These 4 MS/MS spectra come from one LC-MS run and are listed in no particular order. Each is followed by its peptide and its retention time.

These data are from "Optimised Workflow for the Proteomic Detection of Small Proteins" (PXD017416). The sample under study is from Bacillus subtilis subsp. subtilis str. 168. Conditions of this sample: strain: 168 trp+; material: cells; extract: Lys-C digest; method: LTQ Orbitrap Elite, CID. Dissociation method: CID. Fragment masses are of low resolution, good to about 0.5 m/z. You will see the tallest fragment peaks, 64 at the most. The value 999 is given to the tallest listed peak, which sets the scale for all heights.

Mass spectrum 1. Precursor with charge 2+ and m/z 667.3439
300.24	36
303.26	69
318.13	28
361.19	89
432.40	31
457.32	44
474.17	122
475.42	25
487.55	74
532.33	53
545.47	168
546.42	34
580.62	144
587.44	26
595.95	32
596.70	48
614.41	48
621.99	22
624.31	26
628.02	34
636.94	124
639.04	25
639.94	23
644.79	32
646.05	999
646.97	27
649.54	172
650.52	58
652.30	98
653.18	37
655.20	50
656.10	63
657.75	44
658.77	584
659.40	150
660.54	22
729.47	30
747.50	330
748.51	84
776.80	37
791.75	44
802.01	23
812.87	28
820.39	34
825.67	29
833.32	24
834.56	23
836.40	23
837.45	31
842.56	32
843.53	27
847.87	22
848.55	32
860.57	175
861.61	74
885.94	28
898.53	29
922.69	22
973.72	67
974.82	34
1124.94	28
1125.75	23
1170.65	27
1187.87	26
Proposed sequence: [Carbamyl]-MGELLSDLERK
P(correct): 90%
Not ruled out: none close
Identified fragments: y2 (303.26); b3 (361.19); y3 (432.40); b4 (474.17); y4 (545.47); y4 isotope (546.42); y10^2 (580.62); b5 (587.44); parent-H2O^2 (658.77); y6-H2O (729.47); y6 (747.50); y6 isotope (748.51); y7-H2O (842.56); y7 (860.57); y7 isotope (861.61); y8 (973.72); y8 isotope (974.82); b10-NH3 (1170.65)
RT (min): 124.5

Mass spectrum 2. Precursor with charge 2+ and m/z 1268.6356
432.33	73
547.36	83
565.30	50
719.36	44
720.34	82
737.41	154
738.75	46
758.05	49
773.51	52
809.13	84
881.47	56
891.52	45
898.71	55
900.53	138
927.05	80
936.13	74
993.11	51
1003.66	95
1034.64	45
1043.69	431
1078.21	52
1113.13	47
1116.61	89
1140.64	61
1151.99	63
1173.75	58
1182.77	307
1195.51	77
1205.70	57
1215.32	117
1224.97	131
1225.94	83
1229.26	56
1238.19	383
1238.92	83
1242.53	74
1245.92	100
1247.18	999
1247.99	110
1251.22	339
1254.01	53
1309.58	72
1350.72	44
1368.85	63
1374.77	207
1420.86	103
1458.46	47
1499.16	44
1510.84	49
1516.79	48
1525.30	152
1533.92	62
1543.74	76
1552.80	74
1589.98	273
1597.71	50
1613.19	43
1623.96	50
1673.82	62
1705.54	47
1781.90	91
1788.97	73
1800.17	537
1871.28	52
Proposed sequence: [Carbamyl]-EYDTNAPISKEELTELLDLATK
P(correct): 85%
Not ruled out: none close
Identified fragments: y4 (432.33); y5 (547.36); b6-H2O (719.36); b6-NH3 (720.34); b6 (737.41); y7 (773.51); b14-H2O^2 (809.13); y16^2 (900.53); y17^2 (936.13); y18^2 (993.11); y9 (1003.66); b9 (1034.64); y19^2 (1043.69); y10 (1116.61); y21^2 (1182.77); y11 (1245.92); y12 (1374.77); b12 (1420.86); b13-NH3 (1516.79); b13 (1533.92); y14 (1589.98); y16 (1800.17); y17 (1871.28)
RT (min): 148.6

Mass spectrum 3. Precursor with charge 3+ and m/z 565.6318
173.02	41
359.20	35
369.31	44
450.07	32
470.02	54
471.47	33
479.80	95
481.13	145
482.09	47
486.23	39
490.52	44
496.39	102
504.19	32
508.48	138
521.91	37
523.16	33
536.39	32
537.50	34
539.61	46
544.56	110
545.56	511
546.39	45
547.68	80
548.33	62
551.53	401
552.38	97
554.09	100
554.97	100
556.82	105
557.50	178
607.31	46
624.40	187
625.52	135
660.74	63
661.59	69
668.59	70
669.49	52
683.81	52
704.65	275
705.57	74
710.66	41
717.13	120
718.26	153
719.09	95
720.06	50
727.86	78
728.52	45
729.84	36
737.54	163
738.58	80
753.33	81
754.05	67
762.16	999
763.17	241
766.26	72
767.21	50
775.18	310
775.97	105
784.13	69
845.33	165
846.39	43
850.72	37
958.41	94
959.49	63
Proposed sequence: [Carbamyl]-EDSARDQLLQHVIK
P(correct): 90%
Not ruled out: none close
Identified fragments: b1 (173.02); y6^2 (369.31); b8^2 (479.80); y4 (496.39); y13^3 (508.48); b9^2 (536.39); y9^2 (547.68); y5 (624.40); y12^2 (704.65); b12^2 (718.26); y6 (737.54); y6 isotope (738.58); y13^2 (762.16); b13^2 (775.18); b7 (845.33); b7 isotope (846.39); b8 (958.41); b8 isotope (959.49)
RT (min): 80.1

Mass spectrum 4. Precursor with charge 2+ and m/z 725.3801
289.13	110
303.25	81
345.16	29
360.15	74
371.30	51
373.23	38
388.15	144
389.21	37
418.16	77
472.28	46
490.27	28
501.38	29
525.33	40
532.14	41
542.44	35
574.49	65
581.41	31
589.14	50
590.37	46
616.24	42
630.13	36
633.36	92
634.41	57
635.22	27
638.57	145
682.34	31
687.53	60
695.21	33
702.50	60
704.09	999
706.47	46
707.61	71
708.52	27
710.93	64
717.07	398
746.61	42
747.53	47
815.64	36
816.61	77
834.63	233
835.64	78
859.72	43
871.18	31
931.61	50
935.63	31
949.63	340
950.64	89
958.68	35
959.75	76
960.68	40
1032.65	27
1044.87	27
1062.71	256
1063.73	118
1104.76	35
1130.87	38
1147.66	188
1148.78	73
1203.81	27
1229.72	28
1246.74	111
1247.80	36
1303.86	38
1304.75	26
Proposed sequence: [Carbamyl]-MNVIDFLRDVGK
P(correct): 90%
Not ruled out: none close
Identified fragments: b2 (289.13); y3 (303.25); b3-NH3 (371.30); b3 (388.15); b3 isotope (389.21); b4 (501.38); y5 (574.49); y10^2 (581.41); y11^2 (638.57); y6 (687.53); y7-H2O (816.61); y7 (834.63); y7 isotope (835.64); y8-H2O (931.61); y8 (949.63); y8 isotope (950.64); b8 (1032.65); y9 (1062.71); y9 isotope (1063.73); b9 (1147.66); b9 isotope (1148.78); b10-NH3 (1229.72); b10 (1246.74); b10 isotope (1247.80); b11 (1303.86); b11 isotope (1304.75)
RT (min): 146.7